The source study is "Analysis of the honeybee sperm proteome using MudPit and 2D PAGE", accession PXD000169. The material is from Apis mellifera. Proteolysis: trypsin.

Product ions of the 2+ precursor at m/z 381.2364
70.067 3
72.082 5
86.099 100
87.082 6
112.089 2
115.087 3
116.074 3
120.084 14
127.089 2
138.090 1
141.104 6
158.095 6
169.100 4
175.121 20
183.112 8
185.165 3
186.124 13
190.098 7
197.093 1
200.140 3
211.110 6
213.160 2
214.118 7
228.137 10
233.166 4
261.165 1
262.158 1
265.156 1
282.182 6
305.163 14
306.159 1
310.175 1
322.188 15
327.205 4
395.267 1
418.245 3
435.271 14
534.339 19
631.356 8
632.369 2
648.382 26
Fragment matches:
175.12 y1
322.19 y2
435.27 y3
534.34 y4
228.14 b3
327.21 b4
158.10 y1-17
305.16 y2-17
418.25 y3-17
200.14 a3
185.17 internal IV-28
213.16 internal IV
233.17 internal LF-28
261.17 internal LF
72.08 imm. V
86.10 imm. L/I
112.09 imm. R-17
Likeliest peptide: GGIVLFR, 0.50; else GGLVLFR, 0.50
Measured neutral mass: 760.458 Da